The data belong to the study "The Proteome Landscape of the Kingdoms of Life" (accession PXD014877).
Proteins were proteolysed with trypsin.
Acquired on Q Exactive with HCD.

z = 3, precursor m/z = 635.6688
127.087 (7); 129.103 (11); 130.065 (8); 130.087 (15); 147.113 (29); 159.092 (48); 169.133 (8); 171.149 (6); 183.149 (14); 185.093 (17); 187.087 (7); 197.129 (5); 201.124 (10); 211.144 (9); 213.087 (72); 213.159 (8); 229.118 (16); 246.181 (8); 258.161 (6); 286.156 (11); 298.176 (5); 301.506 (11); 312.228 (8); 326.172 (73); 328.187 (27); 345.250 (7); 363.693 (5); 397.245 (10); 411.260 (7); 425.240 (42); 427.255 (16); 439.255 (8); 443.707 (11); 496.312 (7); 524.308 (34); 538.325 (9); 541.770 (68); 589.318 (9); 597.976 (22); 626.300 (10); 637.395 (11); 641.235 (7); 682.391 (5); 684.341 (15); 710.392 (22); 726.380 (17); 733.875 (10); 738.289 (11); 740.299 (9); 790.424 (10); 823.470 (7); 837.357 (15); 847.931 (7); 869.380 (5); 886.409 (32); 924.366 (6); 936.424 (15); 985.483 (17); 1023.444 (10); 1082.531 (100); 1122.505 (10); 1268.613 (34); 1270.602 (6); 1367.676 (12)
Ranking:
1) IPDIVVWPVC[Carbamidomethyl]HEDVVK	0.99
Formula: C88H137N21O24S
Error: -1.1 ppm
Intensity explained: 87%
Bond coverage: 14 of 15
From protein: Alkylglycerone-phosphate synthase (AGPS, F1P5J7)
Species: Gallus gallus
Neutral mass: 1903.985 Da
Order taken from the database: E12-D13
Assigned peaks: 129.103 y1-H2O, 130.087 y1-NH3, 147.113 y1, 159.092 immonium W, 169.133 int(PV-CO), 183.149 a2, 185.093 int(PD-CO), 197.129 int(PV), 201.124 int(DI-CO), 211.144 b2, 213.087 int(PD), 213.159 int(IV), 229.118 int(DI), 246.181 y2, 286.156 y5-H2O++, 298.176 a3, 312.228 int(IVV), 326.172 b3, 328.187 int(DIV), 345.250 y3, 363.693 y6++, 411.260 a4, 425.240 int(PDIV), 427.255 int(DIVV), 439.255 b4, 443.707 y7++, 524.308 int(PDIVV), 538.325 b5, 541.770 y9++, 589.318 y5, 597.976 y15+++, 626.300 y10-NH3++, 637.395 b6, 684.341 y11++, 710.392 int(PDIVVW), 726.380 y6, 733.875 y12++, 738.289 int(PVC[Carbamidomethyl]HED), 790.424 y13++, 823.470 b7, 847.931 y14++, 869.380 y7-NH3, 886.409 y7, 985.483 y8, 1082.531 y9, 1268.613 y10, 1367.676 y11